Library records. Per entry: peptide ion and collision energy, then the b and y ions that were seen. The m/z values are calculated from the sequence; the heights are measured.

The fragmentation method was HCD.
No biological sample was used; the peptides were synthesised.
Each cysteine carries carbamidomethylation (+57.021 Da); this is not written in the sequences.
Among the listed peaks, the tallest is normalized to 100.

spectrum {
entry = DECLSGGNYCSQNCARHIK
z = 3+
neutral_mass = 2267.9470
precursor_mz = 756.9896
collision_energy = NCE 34
Ion m/z;relative abundance %;label
147.11;13;y1
245.08;46;b2
260.20;12;y2
397.26;11;y3
405.11;60;b3
553.36;8;y4
624.39;8;y5
637.30;13;y10^2+
718.83;14;y11^2+
775.85;7;y12^2+
784.42;12;y6
804.36;15;y13^2+
832.87;50;y14^2+
876.39;100;y15^2+
898.47;22;y7
932.93;31;y16^2+
1012.95;11;y17^2+
1026.53;11;y8
1113.56;26;y9
1273.59;14;y10
}

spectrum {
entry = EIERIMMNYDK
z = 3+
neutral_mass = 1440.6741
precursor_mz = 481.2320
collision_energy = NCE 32
Ion m/z;relative abundance %;label
147.11;35;y1
243.13;2;b2
262.14;58;y2
425.20;46;y3
528.28;6;b4
535.76;33;y8^2+
539.25;60;y4
600.28;56;y9^2+
641.36;4;b5
656.82;8;y10^2+
670.29;100;y5
801.33;23;y6
914.41;4;y7
}

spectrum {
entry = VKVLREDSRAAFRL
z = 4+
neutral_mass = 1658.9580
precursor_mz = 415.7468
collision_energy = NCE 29
Ion m/z;relative abundance %;label
132.10;1;y1
228.17;2;b2
407.55;2;y10^3+
410.74;100;y7^2+
435.27;1;y3
445.25;7;y11^3+
468.26;2;y8^2+
478.27;72;y12^3+
506.31;1;y4
520.97;82;y13^3+
532.78;2;y9^2+
}

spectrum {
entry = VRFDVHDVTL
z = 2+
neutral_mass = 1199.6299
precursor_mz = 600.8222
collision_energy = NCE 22
Ion m/z;relative abundance %;label
233.15;14;y2
256.18;1;b2
332.22;3;y3
377.70;3;b6^2+
435.22;46;b7^2+
447.24;3;y4
484.75;100;b8^2+
518.27;11;b4
535.27;87;b9^2+
584.30;6;y5
617.34;6;b5
683.37;6;y6
754.40;8;b6
869.43;7;b7
968.49;10;b8
}

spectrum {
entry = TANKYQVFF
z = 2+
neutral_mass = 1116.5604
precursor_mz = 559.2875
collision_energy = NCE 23
Ion m/z;relative abundance %;label
166.09;31;y1
173.09;18;b2
287.14;2;b3
313.15;66;y2
353.68;5;b6^2+
403.21;23;b7^2+
412.22;4;y3
415.23;4;b4
476.75;26;b8^2+
508.76;1;y8^2+
540.28;2;y4
578.29;3;b5
703.34;2;y5
706.35;19;b6
805.42;100;b7
831.44;3;y6
945.48;28;y7
952.49;30;b8
1016.52;2;y8
}

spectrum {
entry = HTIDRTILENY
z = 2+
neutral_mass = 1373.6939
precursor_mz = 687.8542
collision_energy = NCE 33
Ion m/z;relative abundance %;label
182.08;40;y1
239.11;100;b2
296.12;32;y2
312.17;17;b5^2+
352.20;3;b3
362.69;16;b6^2+
419.23;33;b7^2+
425.17;3;y3
467.22;3;b4
475.77;40;b8^2+
538.25;3;y4
540.30;65;b9^2+
597.32;49;b10^2+
623.33;5;b5
724.37;10;b6
837.46;25;b7
908.48;32;y7
950.54;29;b8
1023.51;21;y8
1079.58;40;b9
1136.59;76;y9
1193.63;14;b10
1237.64;86;y10
}

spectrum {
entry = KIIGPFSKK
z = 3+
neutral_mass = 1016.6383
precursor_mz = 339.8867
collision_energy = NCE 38
Ion m/z;relative abundance %;label
147.11;71;y1
242.19;18;b2
275.21;71;y2
303.68;12;y5^2+
355.27;12;b3
362.24;100;y3
412.29;71;b4
509.31;59;y4
606.36;18;y5
663.38;35;y6
}

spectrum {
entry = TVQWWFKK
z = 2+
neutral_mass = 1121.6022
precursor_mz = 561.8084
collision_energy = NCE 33
Ion m/z;relative abundance %;label
147.11;24;y1
201.12;45;b2
275.21;23;y2
329.18;19;b3
422.28;31;y3
461.75;16;y6^2+
511.28;13;y7^2+
515.26;8;b4
608.36;38;y4
701.34;3;b5
794.43;66;y5
922.49;100;y6
1021.56;5;y7
}

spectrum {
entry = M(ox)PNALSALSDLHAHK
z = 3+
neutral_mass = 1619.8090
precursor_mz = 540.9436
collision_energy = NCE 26
Ion m/z;relative abundance %;label
147.11;38;y1
245.10;23;b2
246.64;5;y4^2+
284.17;14;y2
303.18;21;y5^2+
355.21;11;y3
359.14;7;b3
360.69;9;y6^2+
404.21;36;y7^2+
430.18;11;b4
460.75;39;y8^2+
492.27;39;y4
496.27;46;y9^2+
539.79;100;y10^2+
543.26;11;b5
596.33;43;y11^2+
605.35;16;y5
630.29;7;b6
631.85;29;y12^2+
633.81;9;b12^2+
669.33;12;b13^2+
688.87;48;y13^2+
701.33;39;b7
720.38;21;y6
737.39;62;y14^2+
807.41;61;y7
814.41;7;b8
920.49;11;y8
991.53;5;y9
1078.56;14;y10
}

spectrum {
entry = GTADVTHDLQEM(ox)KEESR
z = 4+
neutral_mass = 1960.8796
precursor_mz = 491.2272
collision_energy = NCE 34
Ion m/z;relative abundance %;label
159.08;75;b2
175.12;25;y1
262.15;81;y2
324.67;14;y5^2+
391.19;44;y3
398.19;26;y6^2+
462.71;7;y7^2+
473.22;38;y11^3+
506.90;31;y12^3+
520.24;100;y4
526.74;3;y8^2+
539.92;18;y13^3+
578.27;28;y14^3+
583.28;17;y9^2+
584.27;3;b11^2+
601.94;38;y15^3+
640.79;35;y10^2+
648.33;57;y5
682.32;3;b7
709.32;48;y11^2+
759.85;32;y12^2+
795.37;9;y6
809.38;18;y13^2+
924.41;14;y7
1052.47;3;y8
1165.55;7;y9
1280.58;7;y10
}